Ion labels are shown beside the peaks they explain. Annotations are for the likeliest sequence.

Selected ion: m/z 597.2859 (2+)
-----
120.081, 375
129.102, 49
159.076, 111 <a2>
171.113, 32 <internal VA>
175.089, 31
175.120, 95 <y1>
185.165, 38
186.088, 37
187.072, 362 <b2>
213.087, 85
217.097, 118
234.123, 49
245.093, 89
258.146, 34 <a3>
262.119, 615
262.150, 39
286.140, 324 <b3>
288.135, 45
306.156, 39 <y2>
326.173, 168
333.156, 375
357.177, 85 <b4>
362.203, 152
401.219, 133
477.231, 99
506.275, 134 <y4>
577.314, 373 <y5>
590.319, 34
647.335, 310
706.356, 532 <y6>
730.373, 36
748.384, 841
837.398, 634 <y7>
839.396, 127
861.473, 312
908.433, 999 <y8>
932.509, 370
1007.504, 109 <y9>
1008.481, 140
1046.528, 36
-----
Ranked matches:
  GEVAMEASIMR (0.99)
Mass error: -0.7 ppm | Backbone bonds with an ion: 8 of 10 | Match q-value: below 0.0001 | Observed mass: 1192.557 Da

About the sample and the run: The study covers Spodoptera frugiperda and Trichoplusia ni. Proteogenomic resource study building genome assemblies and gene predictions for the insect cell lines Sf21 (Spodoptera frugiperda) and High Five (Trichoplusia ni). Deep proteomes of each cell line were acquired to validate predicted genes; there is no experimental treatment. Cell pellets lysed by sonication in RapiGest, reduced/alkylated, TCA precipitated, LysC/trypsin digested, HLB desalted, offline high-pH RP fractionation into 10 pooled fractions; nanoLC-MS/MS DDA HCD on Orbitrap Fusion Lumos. Sample conditions: strain: High Five; material: cells; extract: tryptic peptides, high pH reversed-phase prefractionated; method: MaxQuant Andromeda peak list, HCD FTMS. Digestion was done with trypsin. Peaks come from MaxQuant's processed lists, in which most multiply charged fragments are given as 1+.